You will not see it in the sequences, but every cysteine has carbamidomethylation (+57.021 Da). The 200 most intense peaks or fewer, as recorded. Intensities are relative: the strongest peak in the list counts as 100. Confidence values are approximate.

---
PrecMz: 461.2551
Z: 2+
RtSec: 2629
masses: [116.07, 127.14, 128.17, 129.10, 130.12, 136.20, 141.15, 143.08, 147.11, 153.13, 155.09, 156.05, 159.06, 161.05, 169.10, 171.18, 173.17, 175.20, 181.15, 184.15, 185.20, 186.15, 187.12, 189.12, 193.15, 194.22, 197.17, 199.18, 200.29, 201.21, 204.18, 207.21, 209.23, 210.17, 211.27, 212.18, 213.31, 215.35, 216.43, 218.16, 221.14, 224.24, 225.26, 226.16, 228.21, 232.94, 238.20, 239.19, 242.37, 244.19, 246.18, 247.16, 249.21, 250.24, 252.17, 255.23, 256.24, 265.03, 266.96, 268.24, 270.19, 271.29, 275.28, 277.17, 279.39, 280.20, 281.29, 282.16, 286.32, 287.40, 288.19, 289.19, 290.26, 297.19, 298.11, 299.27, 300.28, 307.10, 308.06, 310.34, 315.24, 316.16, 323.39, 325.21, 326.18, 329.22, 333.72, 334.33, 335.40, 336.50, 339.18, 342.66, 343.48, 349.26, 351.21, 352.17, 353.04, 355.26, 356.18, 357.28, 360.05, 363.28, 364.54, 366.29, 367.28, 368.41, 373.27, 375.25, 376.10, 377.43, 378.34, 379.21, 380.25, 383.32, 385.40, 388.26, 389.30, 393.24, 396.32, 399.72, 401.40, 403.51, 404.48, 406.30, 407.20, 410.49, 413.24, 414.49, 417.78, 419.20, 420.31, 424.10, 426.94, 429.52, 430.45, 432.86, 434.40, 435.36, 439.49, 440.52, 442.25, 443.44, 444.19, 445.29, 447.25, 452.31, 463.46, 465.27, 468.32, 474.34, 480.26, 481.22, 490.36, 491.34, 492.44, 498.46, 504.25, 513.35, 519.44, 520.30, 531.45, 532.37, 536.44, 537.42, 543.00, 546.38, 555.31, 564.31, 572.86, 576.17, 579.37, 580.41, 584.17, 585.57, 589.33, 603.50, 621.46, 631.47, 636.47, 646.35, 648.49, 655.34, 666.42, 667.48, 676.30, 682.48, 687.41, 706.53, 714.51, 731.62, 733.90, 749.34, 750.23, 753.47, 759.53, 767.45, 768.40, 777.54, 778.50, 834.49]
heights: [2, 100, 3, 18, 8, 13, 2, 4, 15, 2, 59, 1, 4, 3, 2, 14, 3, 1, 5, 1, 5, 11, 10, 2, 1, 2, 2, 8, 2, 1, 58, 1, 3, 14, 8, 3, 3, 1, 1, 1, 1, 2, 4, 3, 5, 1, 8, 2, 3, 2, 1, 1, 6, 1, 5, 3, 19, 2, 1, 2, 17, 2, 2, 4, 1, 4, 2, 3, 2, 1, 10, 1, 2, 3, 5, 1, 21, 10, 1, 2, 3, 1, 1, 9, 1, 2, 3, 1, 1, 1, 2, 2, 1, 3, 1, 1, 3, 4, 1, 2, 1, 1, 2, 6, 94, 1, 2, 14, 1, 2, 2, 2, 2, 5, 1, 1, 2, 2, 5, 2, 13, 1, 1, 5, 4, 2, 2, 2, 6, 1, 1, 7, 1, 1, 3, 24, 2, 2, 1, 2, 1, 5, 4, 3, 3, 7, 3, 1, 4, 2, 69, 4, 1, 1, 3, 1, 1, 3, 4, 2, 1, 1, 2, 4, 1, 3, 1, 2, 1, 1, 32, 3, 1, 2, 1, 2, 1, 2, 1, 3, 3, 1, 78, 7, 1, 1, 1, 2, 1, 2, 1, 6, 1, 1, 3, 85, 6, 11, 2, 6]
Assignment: GPTSVLYGK (0.99)
Chemical formula: C42H68N10O13
Monoisotopic mass: 920.4967 Da
Mass error: -1.2 ppm
Precursor neutral mass: 920.496 Da
Stretches of unproven order: none
Fragment matches:
127.14: a2
367.28: y3
767.45: y7
666.42: y6
480.26: y4
155.09: b2
204.18: y2
579.37: y5
432.86: y8^2
256.24: b3
129.10: y1-H2O
147.11: y1
375.25: y7-H2O^2
136.20: imm(Y)
186.15: y2-H2O
325.21: b4-H2O
238.20: b3-H2O
667.48: y6 13C
768.40: y7 13C
228.21: a3
481.22: y4 13C
580.41: y5 13C
368.41: y3 13C

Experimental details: Conditions of this sample: organism: Salmonella enterica serovar Typhimurium; material: cells; medium: M9CA medium with glucose. Proteins were proteolysed with trypsin. Instrument of acquisition: Orbitrap Fusion Lumos. Expect fragment mass errors of up to 0.5 m/z.